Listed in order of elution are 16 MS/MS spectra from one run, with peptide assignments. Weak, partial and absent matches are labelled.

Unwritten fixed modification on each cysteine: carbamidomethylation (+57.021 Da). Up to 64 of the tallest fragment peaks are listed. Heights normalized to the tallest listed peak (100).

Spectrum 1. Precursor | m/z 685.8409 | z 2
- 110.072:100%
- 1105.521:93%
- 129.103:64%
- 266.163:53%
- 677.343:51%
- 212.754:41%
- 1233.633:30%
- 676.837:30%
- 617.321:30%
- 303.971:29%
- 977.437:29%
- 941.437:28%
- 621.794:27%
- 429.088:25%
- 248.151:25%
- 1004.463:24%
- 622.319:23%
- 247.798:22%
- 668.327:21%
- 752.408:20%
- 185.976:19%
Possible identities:
1. HKTDLNHENLK plus a sodium ion in place of a proton (+21.982 Da), site not determined: 0.40
Ions assigned:
* 110.07 = imm H
* 129.10 = y1-H2O+
* 248.15 = b2-H2O+
* 266.16 = b2+
* 617.32 = y10++
* 622.32 = y5-H2O+
* 676.84 = p-H2O++
* 677.34 = p-NH3++
* 1004.46 = y8+
* 1105.52 = y9+
* 1233.63 = y10+

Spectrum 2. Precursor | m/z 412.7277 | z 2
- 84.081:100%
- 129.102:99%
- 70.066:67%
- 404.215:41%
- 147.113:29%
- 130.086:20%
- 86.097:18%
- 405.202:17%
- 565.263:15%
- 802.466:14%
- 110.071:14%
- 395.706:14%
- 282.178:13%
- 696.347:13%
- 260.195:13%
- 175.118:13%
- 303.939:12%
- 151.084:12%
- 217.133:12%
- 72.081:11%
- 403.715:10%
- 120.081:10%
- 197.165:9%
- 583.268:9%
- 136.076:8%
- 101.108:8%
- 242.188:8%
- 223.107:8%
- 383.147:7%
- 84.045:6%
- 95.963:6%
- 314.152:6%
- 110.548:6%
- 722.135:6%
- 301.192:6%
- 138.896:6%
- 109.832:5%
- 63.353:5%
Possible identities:
1. KLEGDLK and a sodium ion in place of a proton (+21.982 Da), position not fixed by the fragments: 0.45
2. KLEGDIK + a sodium ion in place of a proton (+21.982 Da) (site open): 0.45
Ions assigned (first sequence):
* 84.08 = imm K-NH3
* 86.10 = imm L/I
* 101.11 = a1+
* 129.10 = y1-H2O+
* 130.09 = y1-NH3+
* 147.11 = y1+
* 242.19 = b2+
* 260.20 = y2+
* 403.72 = p-H2O++
* 404.22 = p-NH3++
* 565.26 = b5+
* 583.27 = y5+
* 696.35 = y6+

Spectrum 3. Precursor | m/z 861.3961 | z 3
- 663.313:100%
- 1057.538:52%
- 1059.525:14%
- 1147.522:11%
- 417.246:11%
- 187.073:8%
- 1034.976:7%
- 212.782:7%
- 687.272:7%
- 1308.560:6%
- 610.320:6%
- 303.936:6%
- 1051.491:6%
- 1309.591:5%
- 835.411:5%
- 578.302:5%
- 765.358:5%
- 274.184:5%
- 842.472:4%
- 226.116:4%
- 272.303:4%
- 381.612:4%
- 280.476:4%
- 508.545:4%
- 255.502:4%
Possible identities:
1. GETPQPRPGHTDQESEEQQQFR picked at isotope +1: 0.90
Intensity explained: 36%
Ions assigned:
* 187.07 = b2+
* 578.30 = y4+
* 765.36 = y19+++
* 835.41 = y6+
* 1034.98 = y17++
* 1051.49 = y8+
* 1057.54 = b10+
* 1147.52 = y19++
* 1308.56 = y10+

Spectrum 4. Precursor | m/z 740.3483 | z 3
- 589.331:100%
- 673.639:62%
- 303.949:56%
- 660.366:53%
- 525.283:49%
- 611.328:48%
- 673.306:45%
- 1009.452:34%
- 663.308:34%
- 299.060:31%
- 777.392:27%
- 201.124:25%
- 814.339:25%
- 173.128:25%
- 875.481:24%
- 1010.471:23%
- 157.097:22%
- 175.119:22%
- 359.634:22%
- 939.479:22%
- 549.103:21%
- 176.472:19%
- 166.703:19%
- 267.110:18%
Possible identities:
1. LSPSQDHDSSDSSSKAPPTFK picked at isotope +1: 0.90
Intensity explained: 50%
Ions assigned:
* 173.13 = a2+
* 201.12 = b2+
* 525.28 = y10++
* 589.33 = y5+
* 660.37 = y6+
* 673.31 = y19+++
* 673.64 = y19+++ 13C
* 875.48 = y8+
* 1009.45 = y19++

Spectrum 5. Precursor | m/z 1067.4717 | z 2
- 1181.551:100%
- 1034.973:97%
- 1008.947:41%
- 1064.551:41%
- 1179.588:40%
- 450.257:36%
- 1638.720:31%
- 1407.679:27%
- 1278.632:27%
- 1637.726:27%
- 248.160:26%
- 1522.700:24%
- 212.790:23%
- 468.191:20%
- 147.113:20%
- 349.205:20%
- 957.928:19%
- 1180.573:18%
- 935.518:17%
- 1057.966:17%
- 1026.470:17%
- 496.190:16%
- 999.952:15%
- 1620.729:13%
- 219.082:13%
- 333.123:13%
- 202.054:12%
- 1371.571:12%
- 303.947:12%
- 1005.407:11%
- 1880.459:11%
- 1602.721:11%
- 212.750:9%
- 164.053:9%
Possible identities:
1. AM[+15.9949]NYDDEVDETREVTTTK picked at isotope +1: 0.99
Intensity explained: 64%
Ions assigned:
* 147.11 = y1+
* 219.08 = b2+
* 248.16 = y2+
* 333.12 = b3+
* 349.21 = y3+
* 450.26 = y4+
* 468.19 = a4+
* 496.19 = b4+
* 935.52 = y8+
* 957.93 = y16++
* 1034.97 = p-CH4SO++
* 1057.97 = p-H2O++
* 1064.55 = y9+
* 1179.59 = y10+
* 1278.63 = y11+
* 1407.68 = y12+
* 1522.70 = y13+
* 1620.73 = y14-NH3+
* 1637.73 = y14+
* 1638.72 = y14+ 13C

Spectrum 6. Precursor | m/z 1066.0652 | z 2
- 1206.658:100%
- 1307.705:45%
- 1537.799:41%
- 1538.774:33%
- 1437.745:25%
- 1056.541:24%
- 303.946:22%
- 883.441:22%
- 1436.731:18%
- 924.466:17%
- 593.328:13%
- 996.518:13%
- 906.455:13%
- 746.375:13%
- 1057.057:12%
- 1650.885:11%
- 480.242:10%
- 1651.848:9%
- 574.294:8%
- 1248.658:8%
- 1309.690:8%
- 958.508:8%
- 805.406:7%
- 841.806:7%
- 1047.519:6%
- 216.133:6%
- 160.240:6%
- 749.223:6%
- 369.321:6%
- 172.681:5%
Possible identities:
1. SKYTLTETPLLHTAQEAAR picked at isotope +1: 0.99
Intensity explained: 76%
Ions assigned:
* 216.13 = b2+
* 480.24 = b4+
* 574.29 = y5+
* 593.33 = b5+
* 746.38 = y7+
* 805.41 = b7-H2O+
* 883.44 = y8+
* 906.46 = b8-H2O+
* 924.47 = b8+
* 996.52 = y9+
* 1056.54 = p-H2O++
* 1057.06 = p-NH3++
* 1206.66 = y11+
* 1307.71 = y12+
* 1436.73 = y13+
* 1437.75 = y13+ 13C
* 1537.80 = y14+
* 1650.89 = y15+

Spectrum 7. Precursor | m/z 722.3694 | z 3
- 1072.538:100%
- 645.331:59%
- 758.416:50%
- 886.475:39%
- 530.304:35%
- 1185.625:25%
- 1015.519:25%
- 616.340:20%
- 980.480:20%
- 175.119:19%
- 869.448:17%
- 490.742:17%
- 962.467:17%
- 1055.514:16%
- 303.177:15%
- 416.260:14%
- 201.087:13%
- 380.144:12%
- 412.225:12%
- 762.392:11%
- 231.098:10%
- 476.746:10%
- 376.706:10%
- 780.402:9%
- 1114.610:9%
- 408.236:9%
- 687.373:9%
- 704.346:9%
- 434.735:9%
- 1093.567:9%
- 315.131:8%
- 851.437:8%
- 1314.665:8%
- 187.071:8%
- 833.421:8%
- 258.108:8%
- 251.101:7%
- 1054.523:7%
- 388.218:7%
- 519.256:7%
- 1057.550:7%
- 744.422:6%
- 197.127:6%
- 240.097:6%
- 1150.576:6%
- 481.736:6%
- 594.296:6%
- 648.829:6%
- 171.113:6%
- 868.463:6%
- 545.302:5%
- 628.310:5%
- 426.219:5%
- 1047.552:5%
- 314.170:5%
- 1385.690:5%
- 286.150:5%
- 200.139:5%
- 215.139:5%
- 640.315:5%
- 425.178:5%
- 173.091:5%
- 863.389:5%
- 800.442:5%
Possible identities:
1. KKHADS[+27.9949]AAELAEQIDNLQR: 0.30
Ions assigned:
* 175.12 = y1+
* 240.10 = int. S[+27.9949]AA-H2O
* 258.11 = int. S[+27.9949]AA
* 286.15 = y2-NH3+
* 303.18 = y2+
* 314.17 = int. AEL
* 416.26 = y3+
* 434.74 = y7-H2O++
* 530.30 = y4+
* 628.31 = y5-NH3+
* 640.32 = b12++
* 645.33 = y5+
* 704.35 = b13++
* 758.42 = y6+
* 868.46 = y7-H2O+
* 869.45 = y7-NH3+
* 886.48 = y7+
* 1015.52 = y8+
* 1150.58 = b11+

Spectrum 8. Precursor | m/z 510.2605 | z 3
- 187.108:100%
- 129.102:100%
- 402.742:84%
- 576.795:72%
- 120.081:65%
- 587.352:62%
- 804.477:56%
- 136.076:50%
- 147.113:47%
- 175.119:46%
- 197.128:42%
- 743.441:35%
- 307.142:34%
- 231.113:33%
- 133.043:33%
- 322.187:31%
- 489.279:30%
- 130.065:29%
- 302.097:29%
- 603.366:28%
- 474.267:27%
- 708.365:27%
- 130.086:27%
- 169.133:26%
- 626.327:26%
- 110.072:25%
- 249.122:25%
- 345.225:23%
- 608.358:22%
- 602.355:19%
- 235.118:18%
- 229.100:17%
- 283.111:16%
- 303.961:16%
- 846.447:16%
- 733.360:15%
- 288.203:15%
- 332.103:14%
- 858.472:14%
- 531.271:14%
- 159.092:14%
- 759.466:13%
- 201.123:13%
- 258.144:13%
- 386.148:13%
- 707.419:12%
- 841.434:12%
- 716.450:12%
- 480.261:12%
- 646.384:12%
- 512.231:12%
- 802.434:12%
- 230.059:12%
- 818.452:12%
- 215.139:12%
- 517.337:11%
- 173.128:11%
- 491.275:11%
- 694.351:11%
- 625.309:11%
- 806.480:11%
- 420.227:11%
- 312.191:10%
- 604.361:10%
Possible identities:
1. EFVSDRFVQICK picked at isotope +1: 0.85
Intensity explained: 26%
Ions assigned:
* 120.08 = imm F
* 129.10 = y1-H2O+
* 130.09 = y1-NH3+
* 133.04 = imm C(cam)
* 147.11 = y1+
* 249.12 = a2+
* 307.14 = y2+
* 420.23 = y3+
* 576.80 = y9++
* 626.33 = y10++

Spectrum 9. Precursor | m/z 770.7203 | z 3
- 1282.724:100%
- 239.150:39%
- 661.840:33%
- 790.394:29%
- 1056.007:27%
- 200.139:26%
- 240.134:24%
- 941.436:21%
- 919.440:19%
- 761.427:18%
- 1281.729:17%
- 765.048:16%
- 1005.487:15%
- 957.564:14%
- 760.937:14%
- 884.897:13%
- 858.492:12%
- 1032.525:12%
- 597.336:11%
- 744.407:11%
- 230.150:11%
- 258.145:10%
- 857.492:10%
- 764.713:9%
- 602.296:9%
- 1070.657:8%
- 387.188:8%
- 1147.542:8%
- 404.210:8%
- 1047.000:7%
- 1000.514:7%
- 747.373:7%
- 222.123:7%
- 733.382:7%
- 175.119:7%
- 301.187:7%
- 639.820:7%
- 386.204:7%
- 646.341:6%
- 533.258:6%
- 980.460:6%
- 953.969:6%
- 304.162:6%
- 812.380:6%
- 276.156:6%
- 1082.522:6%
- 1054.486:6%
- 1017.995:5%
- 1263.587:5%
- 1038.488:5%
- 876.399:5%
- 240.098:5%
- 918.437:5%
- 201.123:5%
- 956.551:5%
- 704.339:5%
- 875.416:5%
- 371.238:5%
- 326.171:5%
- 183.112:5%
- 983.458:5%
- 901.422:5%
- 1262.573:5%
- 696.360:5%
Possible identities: no reliable match

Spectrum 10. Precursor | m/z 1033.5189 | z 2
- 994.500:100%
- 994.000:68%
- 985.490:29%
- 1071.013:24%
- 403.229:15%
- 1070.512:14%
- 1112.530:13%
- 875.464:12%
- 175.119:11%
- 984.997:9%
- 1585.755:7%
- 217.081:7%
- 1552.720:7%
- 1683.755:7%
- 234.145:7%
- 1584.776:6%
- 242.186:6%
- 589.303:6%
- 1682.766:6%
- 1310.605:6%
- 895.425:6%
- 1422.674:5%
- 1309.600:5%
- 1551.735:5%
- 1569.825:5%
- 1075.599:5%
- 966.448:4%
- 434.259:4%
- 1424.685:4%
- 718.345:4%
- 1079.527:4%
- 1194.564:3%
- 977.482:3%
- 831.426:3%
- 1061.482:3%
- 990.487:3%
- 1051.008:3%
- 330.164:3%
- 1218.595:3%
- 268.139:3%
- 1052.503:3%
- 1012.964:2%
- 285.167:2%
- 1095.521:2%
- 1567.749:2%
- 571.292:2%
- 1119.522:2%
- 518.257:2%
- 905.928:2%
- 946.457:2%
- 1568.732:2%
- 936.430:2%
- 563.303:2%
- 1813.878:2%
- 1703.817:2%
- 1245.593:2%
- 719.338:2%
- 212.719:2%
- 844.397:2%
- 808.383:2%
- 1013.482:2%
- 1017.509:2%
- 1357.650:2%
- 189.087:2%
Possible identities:
1. SELKMEIDDLSSNAEAIAK picked at isotope +2: 0.60
Ions assigned:
* 189.09 = a2+
* 217.08 = b2+
* 330.16 = b3+
* 571.29 = b5-H2O+
* 589.30 = b5+
* 718.35 = b6+
* 831.43 = b7+
* 946.46 = b8+
* 1061.48 = b9+

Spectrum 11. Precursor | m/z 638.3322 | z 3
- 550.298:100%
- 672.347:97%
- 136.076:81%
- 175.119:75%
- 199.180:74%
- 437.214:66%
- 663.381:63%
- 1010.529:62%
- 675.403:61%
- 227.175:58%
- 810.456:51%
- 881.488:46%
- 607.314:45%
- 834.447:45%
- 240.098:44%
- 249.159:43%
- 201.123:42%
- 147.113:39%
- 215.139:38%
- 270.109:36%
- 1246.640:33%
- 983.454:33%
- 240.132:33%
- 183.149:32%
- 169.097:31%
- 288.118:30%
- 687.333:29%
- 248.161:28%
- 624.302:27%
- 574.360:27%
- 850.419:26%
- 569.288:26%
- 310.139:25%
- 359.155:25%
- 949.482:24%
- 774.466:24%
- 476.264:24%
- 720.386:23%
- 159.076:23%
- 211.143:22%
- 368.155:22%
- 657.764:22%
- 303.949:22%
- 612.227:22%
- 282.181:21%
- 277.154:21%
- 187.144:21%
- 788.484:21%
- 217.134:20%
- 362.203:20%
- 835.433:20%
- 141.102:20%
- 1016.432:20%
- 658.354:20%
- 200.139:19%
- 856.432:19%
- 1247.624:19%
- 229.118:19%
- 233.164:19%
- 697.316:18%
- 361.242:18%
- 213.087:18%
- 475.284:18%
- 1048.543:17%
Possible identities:
1. ASEAPLPPDSLNIMDITK picked at isotope +1: 0.99
Intensity explained: 25%
Ions assigned:
* 147.11 = y1+
* 159.08 = b2+
* 248.16 = y2+
* 270.11 = b3-H2O+
* 282.18 = int. APL
* 288.12 = b3+
* 310.14 = int. PPD
* 359.16 = b4+
* 361.24 = y3+
* 476.26 = y4+
* 569.29 = b6+
* 607.31 = y5+
* 672.35 = y12++
* 720.39 = y6+
* 834.45 = y7+
* 1246.64 = y11+

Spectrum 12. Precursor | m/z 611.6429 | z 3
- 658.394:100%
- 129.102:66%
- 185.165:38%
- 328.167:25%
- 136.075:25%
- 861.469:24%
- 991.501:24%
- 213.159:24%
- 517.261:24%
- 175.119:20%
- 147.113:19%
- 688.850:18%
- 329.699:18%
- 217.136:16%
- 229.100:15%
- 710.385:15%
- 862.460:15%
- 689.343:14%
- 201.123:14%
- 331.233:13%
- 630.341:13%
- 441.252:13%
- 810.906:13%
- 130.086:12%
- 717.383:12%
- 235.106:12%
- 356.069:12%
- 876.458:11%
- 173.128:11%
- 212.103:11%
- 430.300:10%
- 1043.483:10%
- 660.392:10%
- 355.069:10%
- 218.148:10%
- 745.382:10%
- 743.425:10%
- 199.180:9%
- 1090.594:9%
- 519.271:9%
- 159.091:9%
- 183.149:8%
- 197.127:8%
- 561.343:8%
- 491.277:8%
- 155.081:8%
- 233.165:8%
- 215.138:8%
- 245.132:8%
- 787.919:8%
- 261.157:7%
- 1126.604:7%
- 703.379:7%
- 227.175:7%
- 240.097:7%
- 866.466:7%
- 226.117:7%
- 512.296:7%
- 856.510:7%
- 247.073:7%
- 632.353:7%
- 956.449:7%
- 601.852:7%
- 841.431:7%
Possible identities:
1. FKFSSLMDSMPMVLAK picked at isotope +1: 0.99
Intensity explained: 42%
Ions assigned:
* 129.10 = y1-H2O+
* 130.09 = y1-NH3+
* 147.11 = y1+
* 201.12 = y2-NH3+
* 218.15 = y2+
* 328.17 = int. PMV
* 329.70 = y6++
* 331.23 = y3+
* 430.30 = y4+
* 441.25 = int. PMVL
* 561.34 = y5+
* 658.39 = y6+
* 710.39 = b6+
* 841.43 = b7+
* 876.46 = y8+
* 956.45 = b8+
* 991.50 = y9+
* 1043.48 = b9+

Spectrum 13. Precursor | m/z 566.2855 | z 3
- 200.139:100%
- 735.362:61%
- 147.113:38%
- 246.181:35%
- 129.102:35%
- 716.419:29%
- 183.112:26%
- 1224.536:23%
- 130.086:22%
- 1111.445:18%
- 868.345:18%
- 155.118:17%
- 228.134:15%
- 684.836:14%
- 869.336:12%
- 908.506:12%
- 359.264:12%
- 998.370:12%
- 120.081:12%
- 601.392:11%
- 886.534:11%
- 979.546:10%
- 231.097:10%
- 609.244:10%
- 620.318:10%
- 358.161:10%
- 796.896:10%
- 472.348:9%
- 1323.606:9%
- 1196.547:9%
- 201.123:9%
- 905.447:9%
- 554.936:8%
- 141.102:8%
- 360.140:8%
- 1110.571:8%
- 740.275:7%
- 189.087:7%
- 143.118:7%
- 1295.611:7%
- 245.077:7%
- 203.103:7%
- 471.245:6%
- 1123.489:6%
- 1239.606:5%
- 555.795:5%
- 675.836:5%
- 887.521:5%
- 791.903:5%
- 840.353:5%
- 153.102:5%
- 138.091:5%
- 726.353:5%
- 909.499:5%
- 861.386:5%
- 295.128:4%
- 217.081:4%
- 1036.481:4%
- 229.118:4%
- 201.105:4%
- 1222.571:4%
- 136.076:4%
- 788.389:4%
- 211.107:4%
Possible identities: none found

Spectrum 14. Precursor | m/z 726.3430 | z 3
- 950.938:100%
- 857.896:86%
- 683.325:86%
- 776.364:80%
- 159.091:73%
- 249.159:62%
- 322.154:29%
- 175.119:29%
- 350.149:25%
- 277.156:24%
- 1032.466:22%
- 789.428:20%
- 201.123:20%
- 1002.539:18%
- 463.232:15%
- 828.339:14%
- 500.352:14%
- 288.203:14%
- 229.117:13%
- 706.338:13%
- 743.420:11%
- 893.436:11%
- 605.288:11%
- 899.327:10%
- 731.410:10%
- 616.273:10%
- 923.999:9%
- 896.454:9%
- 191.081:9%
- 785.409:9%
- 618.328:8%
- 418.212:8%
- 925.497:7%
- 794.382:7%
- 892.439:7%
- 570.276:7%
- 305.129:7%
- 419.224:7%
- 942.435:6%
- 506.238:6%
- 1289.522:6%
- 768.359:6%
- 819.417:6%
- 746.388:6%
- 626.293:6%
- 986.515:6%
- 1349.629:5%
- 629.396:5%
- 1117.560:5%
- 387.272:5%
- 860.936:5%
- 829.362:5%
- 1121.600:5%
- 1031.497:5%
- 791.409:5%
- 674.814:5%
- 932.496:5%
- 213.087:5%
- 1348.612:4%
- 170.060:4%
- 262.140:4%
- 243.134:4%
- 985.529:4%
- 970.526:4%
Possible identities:
1. IYWYWPEDNVCELVIR with a sodium ion in place of a proton (+21.982 Da); the site is not settled: 0.90
Ions assigned:
* 159.09 = imm W
* 175.12 = y1+
* 243.13 = int. EL
* 249.16 = a2+
* 277.16 = b2+
* 288.20 = y2+
* 322.15 = int. YW-CO
* 350.15 = int. YW
* 387.27 = y3+
* 463.23 = b3+
* 500.35 = y4+
* 570.28 = y9++
* 626.29 = b4+
* 629.40 = y5+
* 674.81 = y11-NH3++
* 683.33 = y11++
* 776.36 = y12++
* 789.43 = y6+
* 857.90 = y13++
* 950.94 = y14++
* 1002.54 = y8+
* 1032.47 = y15++
* 1289.52 = b9+
* 1348.61 = y11-NH3+

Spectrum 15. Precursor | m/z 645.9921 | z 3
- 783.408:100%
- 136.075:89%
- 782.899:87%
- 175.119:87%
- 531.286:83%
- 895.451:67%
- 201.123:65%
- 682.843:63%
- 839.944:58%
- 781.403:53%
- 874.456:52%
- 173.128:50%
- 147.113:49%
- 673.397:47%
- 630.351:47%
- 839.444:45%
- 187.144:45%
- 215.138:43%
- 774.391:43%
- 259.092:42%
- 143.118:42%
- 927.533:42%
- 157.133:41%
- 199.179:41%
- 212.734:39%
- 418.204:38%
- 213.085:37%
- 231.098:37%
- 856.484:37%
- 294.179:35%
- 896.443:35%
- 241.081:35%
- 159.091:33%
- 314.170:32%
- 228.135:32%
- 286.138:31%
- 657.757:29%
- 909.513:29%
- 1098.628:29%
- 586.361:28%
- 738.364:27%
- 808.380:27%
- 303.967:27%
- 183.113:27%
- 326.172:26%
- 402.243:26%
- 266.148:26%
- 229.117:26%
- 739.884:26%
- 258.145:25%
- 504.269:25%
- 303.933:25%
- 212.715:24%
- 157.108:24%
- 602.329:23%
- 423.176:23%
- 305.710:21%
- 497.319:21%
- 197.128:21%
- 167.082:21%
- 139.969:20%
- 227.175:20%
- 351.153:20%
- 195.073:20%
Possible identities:
1. EEISLLEDLNQVIENR, carrying a sodium ion in place of a proton (+21.982 Da) at an undetermined site: 0.40
Ions assigned:
* 157.11 = y1-H2O+
* 175.12 = y1+
* 231.10 = a2+
* 241.08 = b2-H2O+
* 259.09 = b2+
* 266.15 = y4++
* 418.20 = y3+
* 531.29 = y4+
* 630.35 = y5+
* 682.84 = y11++
* 774.39 = y13-NH3++
* 782.90 = y13++
* 783.41 = y13++ 13C
* 839.44 = y14++
* 839.94 = y14++ 13C
* 895.45 = y15-NH3++

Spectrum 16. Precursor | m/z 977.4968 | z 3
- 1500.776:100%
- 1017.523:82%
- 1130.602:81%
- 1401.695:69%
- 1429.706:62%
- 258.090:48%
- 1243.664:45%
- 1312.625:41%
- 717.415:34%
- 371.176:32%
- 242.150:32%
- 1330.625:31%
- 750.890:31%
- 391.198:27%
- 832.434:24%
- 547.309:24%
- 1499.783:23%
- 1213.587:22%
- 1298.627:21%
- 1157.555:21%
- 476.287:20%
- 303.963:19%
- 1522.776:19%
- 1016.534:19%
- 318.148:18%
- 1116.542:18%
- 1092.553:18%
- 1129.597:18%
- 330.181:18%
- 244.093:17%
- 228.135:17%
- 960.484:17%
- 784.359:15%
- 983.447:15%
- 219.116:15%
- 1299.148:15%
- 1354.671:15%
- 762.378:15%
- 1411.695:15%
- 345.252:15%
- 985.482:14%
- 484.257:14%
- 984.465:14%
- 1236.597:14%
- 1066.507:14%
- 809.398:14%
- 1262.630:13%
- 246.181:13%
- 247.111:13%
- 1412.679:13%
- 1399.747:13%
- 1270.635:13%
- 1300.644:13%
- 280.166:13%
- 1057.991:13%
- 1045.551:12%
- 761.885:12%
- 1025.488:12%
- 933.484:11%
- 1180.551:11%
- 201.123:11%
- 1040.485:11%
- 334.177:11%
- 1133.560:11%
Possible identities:
1. GLYGINEDVFLSVPCILGQNGISDVVK with an aluminium ion in place of three protons (+23.958 Da); the site is not settled: 0.40
Ions assigned:
* 246.18 = y2+
* 334.18 = b3+
* 345.25 = y3+
* 391.20 = b4+
* 547.31 = y5+
* 717.42 = y7+
* 1016.53 = y10+
* 1092.55 = y20++
* 1270.64 = y23++
* 1299.15 = y24++
* 1499.78 = y14+

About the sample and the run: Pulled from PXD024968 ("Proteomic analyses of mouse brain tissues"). Sampled organism(s): Mus musculus. Protein cleavage by trypsin. The fragmentation method was HCD, and the measurements were made on Q Exactive HF.